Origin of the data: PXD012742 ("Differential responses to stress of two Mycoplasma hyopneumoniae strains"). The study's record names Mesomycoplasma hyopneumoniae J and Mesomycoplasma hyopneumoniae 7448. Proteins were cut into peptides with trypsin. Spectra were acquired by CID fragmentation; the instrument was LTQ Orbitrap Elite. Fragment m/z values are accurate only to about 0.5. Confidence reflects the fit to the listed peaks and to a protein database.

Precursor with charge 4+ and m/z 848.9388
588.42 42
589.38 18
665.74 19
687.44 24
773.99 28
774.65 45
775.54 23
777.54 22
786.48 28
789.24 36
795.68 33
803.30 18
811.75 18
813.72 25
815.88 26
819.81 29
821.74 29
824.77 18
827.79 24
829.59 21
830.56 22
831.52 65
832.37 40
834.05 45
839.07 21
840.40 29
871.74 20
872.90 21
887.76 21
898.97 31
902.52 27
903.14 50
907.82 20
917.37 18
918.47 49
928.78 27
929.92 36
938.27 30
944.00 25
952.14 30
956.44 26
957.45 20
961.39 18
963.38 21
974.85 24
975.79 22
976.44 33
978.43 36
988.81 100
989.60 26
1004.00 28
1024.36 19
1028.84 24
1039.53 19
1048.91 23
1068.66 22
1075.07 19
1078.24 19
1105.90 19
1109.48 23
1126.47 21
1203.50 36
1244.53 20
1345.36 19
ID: NTTIPVTKSQIFSTAEDNQTEVTISVVQGER (90%)
Formula: C144H238N40O54
Error: +4.5 ppm
Backbone bonds with an ion: 9 of 30
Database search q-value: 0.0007
Source protein: Chaperone protein DnaK (dnaK, Q4AAR4)
Protein positions: 387-417
Protein's organism: Mesomycoplasma hyopneumoniae
Neutral mass: 3391.726 Da
Order not fixed by the main ion series: N1-I11, F12-T14, E16-N18, Q19-V22, V27-R31
Fragment ions:
y5: 588.42
y5 13C: 589.38
y6: 687.44
y7: 774.65
y7 13C: 775.54
b15(2+): 795.68
y8: 887.76
y16(2+): 902.52
y17(2+): 938.27
b18(2+): 974.85
y9 or y18(2+): 988.81
y20(2+): 1105.90
b22(2+): 1203.50